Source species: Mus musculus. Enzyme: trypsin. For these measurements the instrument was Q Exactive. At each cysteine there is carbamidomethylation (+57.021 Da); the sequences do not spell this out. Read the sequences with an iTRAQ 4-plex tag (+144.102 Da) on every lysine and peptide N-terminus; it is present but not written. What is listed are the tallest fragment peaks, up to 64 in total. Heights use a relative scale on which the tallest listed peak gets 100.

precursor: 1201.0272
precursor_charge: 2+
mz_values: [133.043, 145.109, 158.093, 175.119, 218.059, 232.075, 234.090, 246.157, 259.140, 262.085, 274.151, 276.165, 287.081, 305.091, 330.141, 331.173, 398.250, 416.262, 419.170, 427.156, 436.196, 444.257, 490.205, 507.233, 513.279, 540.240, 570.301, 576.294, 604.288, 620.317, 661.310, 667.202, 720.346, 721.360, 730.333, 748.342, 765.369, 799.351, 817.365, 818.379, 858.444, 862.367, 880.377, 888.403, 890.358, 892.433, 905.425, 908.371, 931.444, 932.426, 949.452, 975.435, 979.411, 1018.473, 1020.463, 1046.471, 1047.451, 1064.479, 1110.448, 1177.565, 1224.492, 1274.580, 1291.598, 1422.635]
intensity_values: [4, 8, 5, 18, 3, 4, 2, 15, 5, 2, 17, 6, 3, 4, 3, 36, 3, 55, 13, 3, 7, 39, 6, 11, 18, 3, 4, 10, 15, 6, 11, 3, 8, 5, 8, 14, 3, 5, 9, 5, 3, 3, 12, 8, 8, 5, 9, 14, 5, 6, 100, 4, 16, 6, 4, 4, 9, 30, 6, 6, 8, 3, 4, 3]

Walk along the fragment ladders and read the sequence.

Precursor record: m/z 1201.0272 | charge 2+ | neutral mass 2400.040 Da.

y series (read from the C-terminus; start 19.018, water plus a proton):
y1 175.119: +156.101 = R
y2 276.165: +101.046 = T
y3 436.196: +160.031 = C(+57.02)
y4 507.233: +71.037 = A
y5 620.317: +113.084 = L/I
y6 721.360: +101.043 = T
y8 892.433: +171.073 = tentatively G + N, order unknown
y9 949.452: +57.019 = G
y10 1064.479: +115.027 = a mass that would fit D
y11 1177.565: +113.086 = L/I
y12 1291.598: +114.033 = N
y13 1422.635: +131.037 = M
Step from the final y ion to the whole peptide (MH+): 978.41 = a gap that this step does not resolve

b ions read from the N-terminal end; the starting point is a proton (1.007):
b1 274.151: +273.144 = E with the terminal +144.10
b2 331.173: +57.022 = G
b3 444.257: +113.084 = L/I
b4 604.288: +160.031 = C(+57.02)
b5 661.310: +57.022 = G
b6 748.342: +87.032 = S
b7 908.371: +160.029 = C(+57.02)
b8 979.411: +71.040 = A
b9 1110.448: +131.037 = M
b10 1224.492: +114.044 = N

That gives EGLCGSCAMNL[115.027 Da]G[171.073 Da]TLACTR; these steps do not settle the rest. Mass does not tell L from I, so L stands for either.

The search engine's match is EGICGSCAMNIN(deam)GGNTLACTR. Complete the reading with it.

115.027: N(deam), 115.027 by calculation
171.073: GN, 171.064 by calculation
Its calculated mass is 2400.041 Da, and the precursor gives 2400.040.

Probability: 99%
Peak annotations: {"immonium C(cam)": 133.043, "cleaved tag": 145.109, "y(1)-NH3": 158.093, "y(1)": 175.119, "int. CG": 218.059, "int. CA": 232.075, "int. CT-CO": 234.090, "a(1)": 246.157, "y(2)-NH3": 259.140, "int. CT": 262.085, "b(1)": 274.151, "y(2)": 276.165, "int. CGS-H2O": 287.081, "int. CGS": 305.091, "int. GGNT": 330.141, "b(2)": 331.173, "a(3)": 416.262, "y(3)-NH3": 419.170, "y(3)": 436.196, "b(3)": 444.257, "y(4)-NH3": 490.205, "y(4)": 507.233, "a(4)": 576.294, "b(4)": 604.288, "y(5)": 620.317, "b(5)": 661.310, "a(6)": 720.346, "y(6)": 721.360, "b(6)-H2O": 730.333, "b(6)": 748.342, "y(7)-NH3": 818.379, "y(16)-NH3++": 862.367, "a(7)": 880.377, "b(7)-H2O": 890.358, "y(8)": 892.433, "b(7)": 908.371, "y(9)-H2O": 931.444, "y(9)-NH3": 932.426, "y(9)": 949.452, "b(8)": 979.411, "y(10)-H2O": 1046.471, "y(10)-NH3": 1047.451, "y(10)": 1064.479, "b(9)": 1110.448, "y(11)": 1177.565, "b(10)": 1224.492, "y(12)-NH3": 1274.580, "y(12)": 1291.598, "y(13)": 1422.635}